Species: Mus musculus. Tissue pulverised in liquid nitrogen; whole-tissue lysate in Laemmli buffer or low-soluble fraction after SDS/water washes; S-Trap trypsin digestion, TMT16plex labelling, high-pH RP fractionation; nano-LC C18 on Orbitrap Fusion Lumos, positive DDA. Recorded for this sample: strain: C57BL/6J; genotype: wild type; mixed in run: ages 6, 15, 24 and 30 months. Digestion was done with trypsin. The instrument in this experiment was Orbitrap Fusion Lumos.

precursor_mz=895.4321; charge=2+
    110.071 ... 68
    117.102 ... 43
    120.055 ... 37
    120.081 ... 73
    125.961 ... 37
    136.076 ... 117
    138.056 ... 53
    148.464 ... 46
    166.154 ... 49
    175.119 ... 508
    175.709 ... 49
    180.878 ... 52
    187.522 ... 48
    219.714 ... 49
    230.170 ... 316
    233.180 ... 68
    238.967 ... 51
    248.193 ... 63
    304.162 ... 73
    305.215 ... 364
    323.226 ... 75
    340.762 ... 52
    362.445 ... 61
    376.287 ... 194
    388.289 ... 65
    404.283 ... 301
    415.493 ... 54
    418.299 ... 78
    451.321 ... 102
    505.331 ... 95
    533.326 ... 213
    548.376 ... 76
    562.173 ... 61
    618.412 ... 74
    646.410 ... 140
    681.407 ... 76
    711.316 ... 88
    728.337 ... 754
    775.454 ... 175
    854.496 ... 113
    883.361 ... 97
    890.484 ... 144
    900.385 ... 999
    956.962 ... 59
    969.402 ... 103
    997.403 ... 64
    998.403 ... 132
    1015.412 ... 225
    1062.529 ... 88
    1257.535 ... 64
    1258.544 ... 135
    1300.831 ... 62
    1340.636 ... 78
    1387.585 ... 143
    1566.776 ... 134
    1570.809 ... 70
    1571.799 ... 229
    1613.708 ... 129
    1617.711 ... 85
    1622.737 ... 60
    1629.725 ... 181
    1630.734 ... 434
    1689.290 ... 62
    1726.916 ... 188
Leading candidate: [+304.2071]-VEIEN[+0.9840]GDYNFER
Confidence in the match: confident
Chemical formula: C72[13C]7H117N17[15N]2O28
Mass error: +0.3 ppm
Matched intensity: 54%
Bond coverage: 8 of 11
Order not shown by the fragments: G6-D7, Y8-F10
Peak annotations: 175.119 -> y(1), 304.162 -> y(2), 728.337 -> y(5), 900.385 -> y(7), 1015.412 -> y(8), 1257.535 -> y(10), 404.283 -> b(1), 533.326 -> b(2), 646.410 -> b(3), 775.454 -> b(4), 890.484 -> b(5), 1062.529 -> b(7), 711.316 -> y(5)-17, 883.361 -> y(7)-17, 997.403 -> y(8)-18, 376.287 -> a(1), 505.331 -> a(2), 618.412 -> a(3), 120.081 -> immonium F, 136.076 -> immonium Y, 305.215 -> tag ion